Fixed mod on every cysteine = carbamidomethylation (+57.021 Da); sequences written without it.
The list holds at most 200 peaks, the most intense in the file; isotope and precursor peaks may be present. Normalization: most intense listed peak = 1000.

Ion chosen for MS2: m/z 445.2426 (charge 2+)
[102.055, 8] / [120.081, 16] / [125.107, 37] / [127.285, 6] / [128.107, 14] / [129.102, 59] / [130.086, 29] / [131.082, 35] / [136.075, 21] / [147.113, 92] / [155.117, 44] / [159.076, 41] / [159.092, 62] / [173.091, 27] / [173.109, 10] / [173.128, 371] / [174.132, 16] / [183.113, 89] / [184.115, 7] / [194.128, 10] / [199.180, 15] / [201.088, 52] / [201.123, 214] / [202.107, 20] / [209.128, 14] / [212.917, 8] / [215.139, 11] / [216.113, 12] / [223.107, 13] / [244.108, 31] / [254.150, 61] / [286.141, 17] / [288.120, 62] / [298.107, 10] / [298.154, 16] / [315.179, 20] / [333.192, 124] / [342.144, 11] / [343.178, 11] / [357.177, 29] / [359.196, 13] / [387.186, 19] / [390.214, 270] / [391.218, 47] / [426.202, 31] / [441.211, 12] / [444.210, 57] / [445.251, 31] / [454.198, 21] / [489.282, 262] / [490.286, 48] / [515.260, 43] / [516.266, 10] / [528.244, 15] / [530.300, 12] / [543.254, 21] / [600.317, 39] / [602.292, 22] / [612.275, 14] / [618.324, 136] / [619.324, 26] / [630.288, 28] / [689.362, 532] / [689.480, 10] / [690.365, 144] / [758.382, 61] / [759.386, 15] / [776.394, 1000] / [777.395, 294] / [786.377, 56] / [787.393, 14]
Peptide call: LSAEVGWK (99%)
PTMs: none; Theoretical neutral mass: 888.4705 Da; Precursor error: +0.1 ppm; Intensity explained: 86%; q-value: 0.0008; Residues the ladder does not order: none
Peaks accounted for: {"102.055": "Imm-E", "129.102": "y1-H2O", "130.086": "y1-NH3", "131.082": "SA-CO internal", "147.113": "y1", "159.076": "SA internal", "159.092": "Imm-W", "173.091": "AE-CO internal", "173.128": "a2", "174.132": "a2 isotope", "183.113": "b2-H2O", "184.115": "b2-H2O isotope", "201.088": "AE internal", "201.123": "b2", "216.113": "GW-CO internal", "244.108": "GW internal", "254.150": "b3-H2O", "286.141": "EVG internal", "288.120": "SAE internal", "315.179": "y2-H2O", "333.192": "y2", "343.178": "VGW internal", "357.177": "AEVG internal", "387.186": "SAEV internal", "390.214": "y3", "391.218": "y3 isotope", "489.282": "y4", "490.286": "y4 isotope", "600.317": "y5-H2O", "618.324": "y5", "619.324": "y5 isotope", "689.362": "y6", "690.365": "y6 isotope", "758.382": "y7-H2O", "759.386": "y7-H2O isotope", "776.394": "y7", "777.395": "y7 isotope"}

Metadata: Species in the dataset: Ramazzottius varieornatus and Hypsibius exemplaris. Sample conditions: material: storage cells; treatment: starved 48 h. Proteolysis was carried out with trypsin. Fragmentation by HCD; spectra measured on Orbitrap Exploris 480.